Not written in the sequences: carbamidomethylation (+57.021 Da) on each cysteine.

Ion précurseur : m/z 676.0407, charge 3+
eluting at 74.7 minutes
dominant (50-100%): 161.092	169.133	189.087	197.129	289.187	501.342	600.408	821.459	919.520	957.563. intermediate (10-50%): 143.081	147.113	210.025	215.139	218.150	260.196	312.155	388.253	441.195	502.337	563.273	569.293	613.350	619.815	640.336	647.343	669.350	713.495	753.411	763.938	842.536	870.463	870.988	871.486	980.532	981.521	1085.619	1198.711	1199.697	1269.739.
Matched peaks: 147.113 -> y_1, 218.150 -> y_2, 289.187 -> y_3, 388.253 -> y_4, 501.342 -> y_5, 600.408 -> y_6, 713.495 -> y_7, 842.536 -> y_8, 957.563 -> y_9, 1085.619 -> y_10, 1198.711 -> y_11, 1269.739 -> y_12, 763.938 -> y_14^2+, 821.459 -> y_15^2+, 870.988 -> y_16^2+, 919.520 -> y_17^2+, 613.350 -> y_17^3+, 189.087 -> b_2, 161.092 -> a_2, 143.081 -> int. AA, 169.133 -> int. PV-CO, 197.129 -> int. PV, 312.155 -> int. PVD, 441.195 -> int. PVDE, 569.293 -> int. PVDEK, 871.486 -> y_16^2+ 13C
Likeliest peptide: TSPVDEKALQDQ(deam)LVLVAAK - 0.98
Mods: deamidation on Q12
Formula: C89H152N22O31
Mass error: +0.4 ppm
Matched intensity: 80%
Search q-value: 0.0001
From protein: Angiotensinogen (AGT, P01019)
Taxon: Homo sapiens
Order not fixed by the main ion series: T1-S2, E6-K7

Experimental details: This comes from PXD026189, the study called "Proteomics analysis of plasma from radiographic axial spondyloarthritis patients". Organism: Homo sapiens. Plasma depleted of six abundant proteins (Hu6 affinity cartridge), short SDS-PAGE migration, single band excised, trypsin digestion, label-free LC-MS/MS on Q Exactive HF. Conditions of this sample: material: depleted plasma; treatment: adalimumab; clinical group: axial spondyloarthritis, responder. Proteins were digested with trypsin. The instrument was Q Exactive HF.